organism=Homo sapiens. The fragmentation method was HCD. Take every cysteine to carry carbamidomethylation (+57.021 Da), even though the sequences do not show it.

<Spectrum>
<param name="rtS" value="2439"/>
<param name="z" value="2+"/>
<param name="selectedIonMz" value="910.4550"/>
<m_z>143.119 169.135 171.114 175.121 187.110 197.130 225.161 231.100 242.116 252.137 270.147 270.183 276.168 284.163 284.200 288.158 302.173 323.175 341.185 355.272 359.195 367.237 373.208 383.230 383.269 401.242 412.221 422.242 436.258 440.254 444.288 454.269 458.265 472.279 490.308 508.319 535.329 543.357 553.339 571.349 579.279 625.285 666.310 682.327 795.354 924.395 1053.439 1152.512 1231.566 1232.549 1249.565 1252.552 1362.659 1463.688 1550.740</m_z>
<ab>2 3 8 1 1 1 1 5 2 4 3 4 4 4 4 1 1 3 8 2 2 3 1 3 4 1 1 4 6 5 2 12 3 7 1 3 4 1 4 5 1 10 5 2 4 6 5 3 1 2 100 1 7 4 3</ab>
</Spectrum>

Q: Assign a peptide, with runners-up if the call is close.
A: VAVSTLPVEEESSSETR
Match confidence: firm, 99%
Competing matches: none close

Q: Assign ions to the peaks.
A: 1249.565 = y11 | 625.285 = y11(2+) | 171.114 = b2 | 1362.659 = y12 | 924.395 = y8 | 1053.439 = y9 | 231.100 = internal ET | 666.310 = y6 | 440.254 = b5-H2O | 571.349 = b6 | 553.339 = b6-H2O | 270.183 = b3 | 276.168 = y2 | 795.354 = y7 | 284.163 = internal STL-H2O | 1463.688 = y13 | 1550.740 = y14 | 270.147 = internal VST-H2O | 1152.512 = y10 | 458.265 = b5 | 169.135 = internal PV-CO | 143.119 = a2 | 1232.549 = y11-NH3 | 359.195 = internal AVST | 543.357 = a6 | 1231.566 = y11-H2O | 401.242 = internal VSTL | 288.158 = internal VST | 187.110 = internal VS | 579.279 = y5 | 302.173 = internal STL | 197.130 = internal PV | 175.121 = y1